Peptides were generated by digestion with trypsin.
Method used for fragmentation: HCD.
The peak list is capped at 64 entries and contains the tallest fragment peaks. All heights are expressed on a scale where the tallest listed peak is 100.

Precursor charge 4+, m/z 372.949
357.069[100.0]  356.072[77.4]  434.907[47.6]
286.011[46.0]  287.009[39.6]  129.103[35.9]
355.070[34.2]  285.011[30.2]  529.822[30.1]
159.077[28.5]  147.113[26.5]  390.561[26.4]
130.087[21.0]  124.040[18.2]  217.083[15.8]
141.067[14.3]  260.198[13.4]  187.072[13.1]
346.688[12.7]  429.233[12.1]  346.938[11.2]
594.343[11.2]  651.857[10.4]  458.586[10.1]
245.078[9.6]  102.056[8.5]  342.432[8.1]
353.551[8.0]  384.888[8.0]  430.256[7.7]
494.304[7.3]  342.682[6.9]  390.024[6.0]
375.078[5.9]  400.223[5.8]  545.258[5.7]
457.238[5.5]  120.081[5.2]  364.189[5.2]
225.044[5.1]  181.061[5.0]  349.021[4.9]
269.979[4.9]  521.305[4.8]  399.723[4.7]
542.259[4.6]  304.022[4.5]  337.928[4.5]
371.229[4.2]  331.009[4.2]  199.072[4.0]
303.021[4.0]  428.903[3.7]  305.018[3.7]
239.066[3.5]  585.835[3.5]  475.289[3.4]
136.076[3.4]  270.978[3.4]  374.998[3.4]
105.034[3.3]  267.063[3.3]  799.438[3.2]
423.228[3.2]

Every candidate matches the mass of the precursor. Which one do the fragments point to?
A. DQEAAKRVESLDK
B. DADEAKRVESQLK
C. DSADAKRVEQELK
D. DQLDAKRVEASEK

B fits best.

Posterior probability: 99%
Fragment assignments:
147.11	y1 +K
260.20	y2 +L
475.29	y4 +SQ
430.26	y7++ +RVE
494.30	y8++ +K
529.82	y9++ +A
353.55	y9+++
594.34	y10++ +E
651.86	y11++ +D
434.91	y11+++
458.59	y12+++ +A
187.07	b2 +DA
129.10	y1-H2O
130.09	y1-NH3
371.23	y3-NH3
521.31	y9-NH3++
585.84	y10-NH3++
542.26	b10-H2O++
159.08	a2
102.06	imm E